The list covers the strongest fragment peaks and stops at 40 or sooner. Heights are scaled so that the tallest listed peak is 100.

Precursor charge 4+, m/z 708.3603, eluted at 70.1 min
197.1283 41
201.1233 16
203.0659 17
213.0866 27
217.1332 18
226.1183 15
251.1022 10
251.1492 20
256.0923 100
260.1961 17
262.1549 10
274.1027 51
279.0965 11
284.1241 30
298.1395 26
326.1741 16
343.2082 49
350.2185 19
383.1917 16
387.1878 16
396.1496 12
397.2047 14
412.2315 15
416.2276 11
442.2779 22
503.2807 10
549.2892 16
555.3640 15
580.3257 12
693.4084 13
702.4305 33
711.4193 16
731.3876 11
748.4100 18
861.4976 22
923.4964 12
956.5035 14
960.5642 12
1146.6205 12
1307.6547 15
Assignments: 260.1961 is y2; 503.2807 is y4; 731.3876 is y6; 956.5035 is y8; 203.0659 is b2; 274.1027 is b3; 387.1878 is b4; 256.0923 is b3-H2O
Putative IDs:
#1 DSAISATPAEVLGHVFGLSPQEVNELK, carrying a sodium ion in place of a proton (+21.982 Da) at an undetermined site 0.40
Neutral mass: 2829.412 Da

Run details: Proteolysis: trypsin. Fragmentation | HCD.